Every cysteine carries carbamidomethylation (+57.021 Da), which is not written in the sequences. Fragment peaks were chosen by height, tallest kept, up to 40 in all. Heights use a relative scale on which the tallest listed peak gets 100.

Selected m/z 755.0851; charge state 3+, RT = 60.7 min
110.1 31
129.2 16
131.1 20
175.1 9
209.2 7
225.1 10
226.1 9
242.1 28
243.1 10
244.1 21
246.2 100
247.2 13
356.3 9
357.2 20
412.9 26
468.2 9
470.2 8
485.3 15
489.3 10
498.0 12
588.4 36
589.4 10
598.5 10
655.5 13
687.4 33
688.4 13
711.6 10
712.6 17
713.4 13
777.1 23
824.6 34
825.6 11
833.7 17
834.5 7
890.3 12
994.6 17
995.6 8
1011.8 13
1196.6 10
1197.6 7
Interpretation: LQNEILKDLSDGIHVVKDAR
Conf.: high
Calculated monoisotopic mass: 2262.2332 Da
Precursor error: +0.1 ppm
Bonds covered: 14 of 19
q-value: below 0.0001
Species: Mus musculus
Order taken from the database: L1-Q2, K7-D8, S10-D11, G12-I13, K17-D18
Assigned peaks: y2 246.2, y5 588.4, y7 824.6, y6 687.4, H immonium 110.1, b2 242.1, y7(2+) 412.9, y14(2+) 777.1, y9 994.6, y15(2+) 833.7, b4 485.3, y6 iso1 688.4, y12(2+) 655.5, y18(2+) 1011.8, y9(2+) 498.0, y16(2+) 890.3, y7 iso1 825.6, y5 iso1 589.4, b5 598.5, b2-NH3 225.1, y11 1196.6, y4 489.3, b4-NH3 468.2, y1 175.1, b3 356.3, y9 iso1 995.6, y11 iso1 1197.6

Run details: Sample origin: Mus musculus. C2C12 myotube nuclear extracts incubated with His-tagged PGC-1α CTD (or no bait), RNase A or RNasin pretreatment; His pull-down, TCA precipitation, trypsin digest, C18 cleanup; nanoLC-MS/MS DDA on Orbitrap Fusion Lumos; Progenesis export. Enzyme used for proteolysis: trypsin. Fragment m/z values are accurate only to about 0.5.